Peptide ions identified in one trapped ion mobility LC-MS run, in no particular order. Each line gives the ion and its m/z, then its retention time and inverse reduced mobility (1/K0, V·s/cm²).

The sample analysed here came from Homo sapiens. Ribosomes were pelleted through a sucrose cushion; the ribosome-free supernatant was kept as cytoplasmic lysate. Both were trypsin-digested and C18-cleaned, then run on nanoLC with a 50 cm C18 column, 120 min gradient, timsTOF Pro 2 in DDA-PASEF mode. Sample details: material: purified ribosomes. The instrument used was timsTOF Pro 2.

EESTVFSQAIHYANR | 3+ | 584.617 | 61.3 min | 0.919
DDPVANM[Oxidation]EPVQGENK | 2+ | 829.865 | 28.3 min | 1.009
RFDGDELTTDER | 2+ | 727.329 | 30.3 min | 0.967
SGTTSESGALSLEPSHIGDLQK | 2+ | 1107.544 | 62.1 min | 1.203
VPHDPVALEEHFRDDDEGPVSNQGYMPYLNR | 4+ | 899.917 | 74.4 min | 0.981
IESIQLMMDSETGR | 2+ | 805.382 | 73.9 min | 1.023
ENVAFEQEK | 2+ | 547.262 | 25.3 min | 0.859
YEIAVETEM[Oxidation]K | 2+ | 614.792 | 41.0 min | 0.913
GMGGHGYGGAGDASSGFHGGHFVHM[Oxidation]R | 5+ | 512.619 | 27.1 min | 0.651
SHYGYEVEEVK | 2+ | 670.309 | 29.4 min | 0.934
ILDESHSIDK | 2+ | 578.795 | 22.4 min | 0.906
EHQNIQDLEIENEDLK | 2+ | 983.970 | 54.0 min | 1.135
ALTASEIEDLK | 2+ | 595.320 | 58.8 min | 0.923
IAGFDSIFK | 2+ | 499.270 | 80.8 min | 0.816
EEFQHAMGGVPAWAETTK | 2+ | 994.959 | 63.5 min | 1.146
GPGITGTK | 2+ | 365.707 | 12.6 min | 0.705
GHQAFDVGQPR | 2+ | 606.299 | 24.7 min | 0.888
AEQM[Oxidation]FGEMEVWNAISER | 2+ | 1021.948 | 90.0 min | 1.172
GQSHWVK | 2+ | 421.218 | 10.0 min | 0.766
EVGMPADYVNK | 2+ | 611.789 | 45.9 min | 0.913
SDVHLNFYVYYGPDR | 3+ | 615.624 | 75.8 min | 0.823
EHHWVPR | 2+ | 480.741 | 13.2 min | 0.793
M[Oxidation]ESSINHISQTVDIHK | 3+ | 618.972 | 37.5 min | 0.852
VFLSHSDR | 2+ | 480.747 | 17.1 min | 0.847
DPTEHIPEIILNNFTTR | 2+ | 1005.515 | 96.1 min | 1.157
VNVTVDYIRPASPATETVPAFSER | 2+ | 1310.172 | 77.7 min | 1.332
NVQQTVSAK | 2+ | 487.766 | 12.5 min | 0.822
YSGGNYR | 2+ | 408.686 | 9.9 min | 0.728
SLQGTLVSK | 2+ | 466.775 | 32.3 min | 0.809
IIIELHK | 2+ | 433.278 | 42.3 min | 0.790
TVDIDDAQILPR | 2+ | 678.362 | 70.8 min | 0.956
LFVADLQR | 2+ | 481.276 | 59.2 min | 0.834
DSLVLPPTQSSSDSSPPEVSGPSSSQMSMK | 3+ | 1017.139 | 74.6 min | 1.042
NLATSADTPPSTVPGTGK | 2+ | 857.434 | 45.3 min | 1.053
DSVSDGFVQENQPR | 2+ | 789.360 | 43.2 min | 0.996
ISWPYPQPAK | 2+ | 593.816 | 63.6 min | 0.876
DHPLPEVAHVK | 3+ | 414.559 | 29.5 min | 0.743
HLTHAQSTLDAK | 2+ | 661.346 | 10.4 min | 0.945
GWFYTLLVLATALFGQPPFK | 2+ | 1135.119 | 107.7 min | 1.273
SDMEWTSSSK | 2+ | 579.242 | 28.0 min | 0.859
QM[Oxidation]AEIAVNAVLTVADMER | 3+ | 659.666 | 98.9 min | 0.946
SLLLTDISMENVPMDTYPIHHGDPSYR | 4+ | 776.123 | 91.0 min | 1.003
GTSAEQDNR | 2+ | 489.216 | 3.0 min | 0.780
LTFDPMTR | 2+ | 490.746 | 59.2 min | 0.823
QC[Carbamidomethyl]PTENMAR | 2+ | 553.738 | 14.9 min | 0.873
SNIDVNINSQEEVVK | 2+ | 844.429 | 55.5 min | 1.052
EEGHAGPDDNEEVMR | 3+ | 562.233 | 20.2 min | 0.784